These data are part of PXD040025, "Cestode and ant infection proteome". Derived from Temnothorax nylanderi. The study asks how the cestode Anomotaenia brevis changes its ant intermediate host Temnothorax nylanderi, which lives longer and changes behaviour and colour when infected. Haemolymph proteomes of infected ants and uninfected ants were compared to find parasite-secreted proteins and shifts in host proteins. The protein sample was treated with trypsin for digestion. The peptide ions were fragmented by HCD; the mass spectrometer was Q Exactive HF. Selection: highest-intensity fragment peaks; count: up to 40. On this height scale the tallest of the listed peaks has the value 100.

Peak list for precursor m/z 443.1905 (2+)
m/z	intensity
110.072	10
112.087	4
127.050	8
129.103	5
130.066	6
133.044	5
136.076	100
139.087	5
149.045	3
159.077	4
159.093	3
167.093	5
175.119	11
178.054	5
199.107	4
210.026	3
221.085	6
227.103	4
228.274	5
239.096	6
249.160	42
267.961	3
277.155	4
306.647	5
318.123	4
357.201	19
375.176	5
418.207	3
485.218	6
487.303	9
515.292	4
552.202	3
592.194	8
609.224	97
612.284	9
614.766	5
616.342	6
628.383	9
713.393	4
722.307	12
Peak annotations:
175.119  y1 +R
552.202  y4 +GC(+57.02)C(+57.02)
609.224  y5 +G
722.307  y6 +I
277.155  b2 +YI
318.123  y2-NH3
592.194  y5-NH3
249.160  a2
112.087  imm R-NH3
133.044  imm C(cam)
136.076  imm Y
Top candidate: YIGGC(+57.02)C(+57.02)R
Confidence: 98%
Molecular formula: C35H56N12O11S2
Precursor mass error: +3.6 ppm
Matched intensity: 63%
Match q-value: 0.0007